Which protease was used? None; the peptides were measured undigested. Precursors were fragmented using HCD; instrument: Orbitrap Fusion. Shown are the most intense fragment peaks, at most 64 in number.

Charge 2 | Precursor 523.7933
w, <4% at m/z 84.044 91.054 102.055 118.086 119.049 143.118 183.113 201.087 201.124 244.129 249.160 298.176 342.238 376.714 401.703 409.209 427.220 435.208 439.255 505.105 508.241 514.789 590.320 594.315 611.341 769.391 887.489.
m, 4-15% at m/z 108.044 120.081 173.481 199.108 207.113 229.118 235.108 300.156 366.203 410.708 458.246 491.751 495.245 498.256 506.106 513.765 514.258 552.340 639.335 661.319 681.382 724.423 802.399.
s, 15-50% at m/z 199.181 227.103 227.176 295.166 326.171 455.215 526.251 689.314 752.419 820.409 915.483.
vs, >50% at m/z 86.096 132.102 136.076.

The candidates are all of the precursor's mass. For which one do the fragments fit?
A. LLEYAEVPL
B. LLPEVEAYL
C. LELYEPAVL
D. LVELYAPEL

LLPEVEAYL, labeled B. Matched b and y ion counts: 5 for A, 11 for B, 2 for C and 2 for D.

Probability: 0.99
Fragment ions:
84.044 → imm E-H2O
86.096 → imm L/I
102.055 → imm E
132.102 → y1
136.076 → imm Y
199.108 → internal PE-CO
199.181 → a2
201.087 → internal EA
201.124 → internal EV-CO
207.113 → internal AY-CO
227.103 → internal PE
227.176 → b2
229.118 → internal EV
235.108 → internal AY
295.166 → y2
300.156 → internal VEA
326.171 → internal PEV
366.203 → y3
439.255 → internal LPEV
455.215 → internal PEVE
495.245 → y4
514.789 → prec-H2O++
526.251 → internal PEVEA
552.340 → b5
594.315 → y5
681.382 → b6
689.314 → internal PEVEAY
724.423 → a7
752.419 → b7
802.399 → y7-H2O
820.409 → y7
887.489 → a8
915.483 → b8